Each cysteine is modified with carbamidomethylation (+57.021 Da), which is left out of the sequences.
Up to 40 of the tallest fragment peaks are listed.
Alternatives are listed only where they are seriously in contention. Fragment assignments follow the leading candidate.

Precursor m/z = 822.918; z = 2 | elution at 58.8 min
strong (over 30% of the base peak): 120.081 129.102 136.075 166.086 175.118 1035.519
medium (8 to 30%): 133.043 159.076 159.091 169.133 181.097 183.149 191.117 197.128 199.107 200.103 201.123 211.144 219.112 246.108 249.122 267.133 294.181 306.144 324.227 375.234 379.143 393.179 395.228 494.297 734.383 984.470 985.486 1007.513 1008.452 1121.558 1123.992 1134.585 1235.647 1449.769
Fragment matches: imm F (120.081) | imm Y (136.075) | y1 (166.086) | int SGT (246.108) | y2-H2O (249.122) | y2 (267.133) | y3-H2O (306.144) | int PLL (324.227) | y4-H2O (393.179) | b8 (1007.513) | b9 (1121.558)
Putative IDs:
- KPLLYYDNNLSGTF [0.85]
PTMs: none | Calculated mass: 1643.8195 Da | Cleavages seen: 4 of 13 | Specificity: one end was not made by the enzyme | Stretches of unproven order: K1-N8, L10-G12

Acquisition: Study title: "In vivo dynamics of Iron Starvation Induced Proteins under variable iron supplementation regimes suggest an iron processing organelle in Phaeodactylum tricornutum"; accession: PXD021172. Source organism: Phaeodactylum tricornutum. Protease for the digest: trypsin. Mass spectrometer used: Q Exactive Plus.